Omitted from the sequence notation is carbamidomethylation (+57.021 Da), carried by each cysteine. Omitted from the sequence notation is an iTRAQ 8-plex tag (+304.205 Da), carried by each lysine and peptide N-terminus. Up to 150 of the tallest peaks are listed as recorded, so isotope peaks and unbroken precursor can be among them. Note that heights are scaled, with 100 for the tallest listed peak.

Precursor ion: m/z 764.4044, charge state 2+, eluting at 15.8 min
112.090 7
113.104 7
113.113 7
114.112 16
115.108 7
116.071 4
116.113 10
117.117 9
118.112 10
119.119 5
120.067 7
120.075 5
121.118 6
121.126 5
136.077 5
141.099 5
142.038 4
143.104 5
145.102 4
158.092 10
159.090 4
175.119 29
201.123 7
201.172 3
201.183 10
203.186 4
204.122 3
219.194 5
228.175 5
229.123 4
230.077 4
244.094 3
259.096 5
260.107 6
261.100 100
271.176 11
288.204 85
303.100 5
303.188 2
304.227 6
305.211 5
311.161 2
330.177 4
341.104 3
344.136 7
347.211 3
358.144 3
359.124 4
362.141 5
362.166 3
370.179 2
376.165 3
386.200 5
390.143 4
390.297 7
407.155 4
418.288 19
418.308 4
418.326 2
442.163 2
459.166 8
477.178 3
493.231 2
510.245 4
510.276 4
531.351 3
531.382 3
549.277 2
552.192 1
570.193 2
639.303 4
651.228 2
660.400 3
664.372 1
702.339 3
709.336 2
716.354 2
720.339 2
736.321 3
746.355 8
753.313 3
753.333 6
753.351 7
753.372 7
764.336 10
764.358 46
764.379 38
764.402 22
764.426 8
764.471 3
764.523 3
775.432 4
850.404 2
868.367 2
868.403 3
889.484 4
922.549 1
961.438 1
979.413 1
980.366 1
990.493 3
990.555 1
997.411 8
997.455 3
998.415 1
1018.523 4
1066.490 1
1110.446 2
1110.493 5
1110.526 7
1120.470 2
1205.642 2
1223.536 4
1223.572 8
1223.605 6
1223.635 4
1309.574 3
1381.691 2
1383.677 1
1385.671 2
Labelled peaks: y1 at 175.119, y5 at 639.303, y6 at 753.351, y7 at 868.367, y8 at 997.411, y9 at 1110.493, b1 at 418.288, b2 at 531.382, b4 at 775.432, b5 at 889.484, b6 at 1018.523, y1-NH3 at 158.092, y2-NH3 at 229.123, y3-NH3 at 330.177, y4-NH3 at 493.231, y6-NH3 at 736.321, y8-H2O at 979.413, a1 at 390.297, imm Y at 136.077, whole tag at 305.211, reporter ion at 113.104, reporter ion at 113.113, reporter ion at 114.112, reporter ion at 115.108, reporter ion at 116.113, reporter ion at 117.117, reporter ion at 118.112, reporter ion at 119.119, reporter ion at 121.118, y8 13C at 998.415
Putative peptide: LIEDNEYTAR - 85%; else IIEDNEYTAR - 10%
The I/L forms fit the peaks equally well.
PTMs: only the fixed ones | Precursor mass error: +3.9 ppm | Intensity explained: 25% | Precursor neutral mass: 1526.794 Da

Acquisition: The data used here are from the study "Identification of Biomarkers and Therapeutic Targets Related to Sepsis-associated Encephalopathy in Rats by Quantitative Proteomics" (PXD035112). Sample: Rattus norvegicus. Sample details: strain: Sprague-Dawley; material: whole brain tissue; time: 24 h after surgery; mixed groups: cecal ligation and puncture sepsis and sham surgery. Digestion was done with trypsin. Instrument | TripleTOF 5600.